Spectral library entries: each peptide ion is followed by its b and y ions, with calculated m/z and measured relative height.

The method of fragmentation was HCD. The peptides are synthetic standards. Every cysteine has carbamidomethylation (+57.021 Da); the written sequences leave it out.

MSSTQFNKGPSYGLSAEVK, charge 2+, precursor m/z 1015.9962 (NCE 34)
147.113 147 y1
246.181 161 y2
375.224 74 y3
446.261 182 y4
533.293 287 y5
646.377 65 y6
703.398 273 y7
866.462 118 y8
1050.547 482 y10
1107.568 999 y11

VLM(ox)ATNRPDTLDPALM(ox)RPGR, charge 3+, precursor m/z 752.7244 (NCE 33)
175.119 40 y1
213.160 61 b2
329.193 43 y3
360.195 23 b3
457.255 999 y8^2
621.835 25 y11^2
727.875 16 y13^2
913.504 23 y8
948.989 19 y17^2
1014.504 61 b9
1343.662 288 b12

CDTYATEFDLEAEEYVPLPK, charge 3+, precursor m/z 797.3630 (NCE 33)
147.113 331 y1
244.166 999 y2
276.065 94 b2
377.113 184 b3
454.302 951 y4
553.371 124 y5
611.213 77 b5
716.434 135 y6
841.303 112 b7
845.477 164 y7
974.519 205 y8
1045.556 175 y9
1103.399 208 b9

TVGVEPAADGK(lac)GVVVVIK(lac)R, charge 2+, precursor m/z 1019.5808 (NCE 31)
175.119 999 y1
201.123 410 b2
258.145 509 b3
357.213 304 b4
375.235 284 y2
486.256 218 b5
488.319 310 y3
549.277 5 b11^2
587.388 324 y4
627.322 57 b13^2
654.346 65 b7
686.456 238 y5
725.383 30 b8
726.391 91 b15^2
775.925 11 b16^2
776.956 877 y14^2
785.524 254 y6
832.467 53 b17^2
840.410 134 b9
841.478 106 y15^2
884.593 65 y7
897.431 123 b10
919.523 10 y17^2
941.614 412 y8
1097.547 36 b11
1141.730 97 y9
1198.752 282 y10
1313.779 286 y11
1352.706 98 b14
1384.816 151 y12
1455.853 9 y13
1552.906 534 y14
1663.927 13 b17
1681.948 137 y15
1838.038 18 y17

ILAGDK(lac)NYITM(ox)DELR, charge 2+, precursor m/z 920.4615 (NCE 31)
175.119 899 y1
227.175 999 b2
288.203 431 y2
298.213 91 b3
417.246 237 y3
470.261 249 b5
474.245 318 b8^2
532.273 249 y4
670.377 176 b6
679.308 505 y5
743.348 211 y11^2
780.356 928 y6
784.420 19 b7
807.377 102 y13^2
863.919 365 y14^2
893.440 846 y7
947.483 272 b8
1056.503 320 y8
1060.567 66 b9
1170.546 490 y9
1370.662 253 y10
1542.710 97 y12
1613.748 90 y13

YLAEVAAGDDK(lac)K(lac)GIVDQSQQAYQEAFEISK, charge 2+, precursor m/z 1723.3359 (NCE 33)
234.145 644 y2
277.155 618 b2
476.271 978 y4
477.234 948 b4
623.340 681 y5
647.340 999 b6
694.377 982 y6
1114.542 852 y9

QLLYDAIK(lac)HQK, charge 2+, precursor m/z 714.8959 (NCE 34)
147.113 252 y1
242.150 842 b2
275.171 155 y2
355.234 483 b3
412.230 785 y3
537.783 145 y8^2
594.325 205 y9^2
612.346 625 y4
633.324 100 b5
641.843 78 b10^2
725.430 325 y5
796.468 523 y6
911.495 887 y7
1074.558 999 y8
1187.642 742 y9

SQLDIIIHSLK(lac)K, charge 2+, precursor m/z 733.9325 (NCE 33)
147.113 121 y1
216.098 999 b2
329.182 118 b3
347.229 210 y2
444.209 274 b4
460.313 68 y3
512.332 47 y8^2
547.345 272 y4
557.293 148 b5
569.845 21 y9^2
626.387 124 y10^2
670.377 61 b6
684.404 436 y5
690.417 41 y11^2
797.488 426 y6
910.572 447 y7
920.520 19 b8
1007.552 50 b9
1023.656 236 y8
1120.636 42 b10
1138.683 368 y9
1251.767 356 y10
1320.752 21 b11

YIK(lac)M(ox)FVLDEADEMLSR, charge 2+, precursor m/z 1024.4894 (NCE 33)
175.119 180 y1
262.151 93 y2
277.155 67 b2
375.235 61 y3
477.271 355 b3
506.276 130 y4
624.306 81 b4
635.318 355 y5
750.345 112 y6
771.375 55 b5
821.382 223 y7
950.425 415 y8
1065.452 572 y9
1178.536 999 y10
1227.597 29 b9
1277.604 530 y11
1424.673 668 y12
1571.708 111 y13
1771.824 28 y14

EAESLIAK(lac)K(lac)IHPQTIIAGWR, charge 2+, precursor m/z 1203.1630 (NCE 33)
175.119 119 y1
201.087 65 b2
330.130 94 b3
417.162 96 b4
418.220 69 y3
489.257 120 y4
530.246 137 b5
589.825 29 y10^2
602.341 90 y5
643.330 88 b6
714.367 63 b7
746.425 38 y12^2
816.473 50 y7
846.483 34 y13^2
882.002 35 y14^2
914.483 60 b8
938.544 40 y15^2
944.531 31 y8
1041.584 999 y9
1114.599 53 b9
1178.643 624 y10
1227.683 31 b10
1291.727 250 y11
1364.742 62 b11
1491.843 175 y12
1691.959 85 y13
1762.996 86 y14
1876.080 33 y15

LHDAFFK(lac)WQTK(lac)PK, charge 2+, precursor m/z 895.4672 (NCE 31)
147.113 307 y1
244.166 999 y2
251.150 990 b2
366.177 352 b3
366.179 352 b6^2
437.214 128 b4
545.329 238 y4
559.277 40 b8^2
584.283 192 b5
673.388 99 y5
677.364 243 y9^2
731.351 35 b6
822.414 40 b12^2
838.925 297 y12^2
859.467 425 y6
931.467 206 b7
1117.547 42 b8
1206.652 343 y8
1245.605 64 b9
1539.784 182 y11
1643.822 16 b12

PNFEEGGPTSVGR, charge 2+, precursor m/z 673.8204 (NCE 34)
175.119 999 y1
212.103 681 b2
232.140 78 y2
359.171 89 b3
616.341 118 y6
673.363 92 y7
730.384 410 y8
859.427 335 y9
988.469 344 y10
1135.538 362 y11
1249.581 173 y12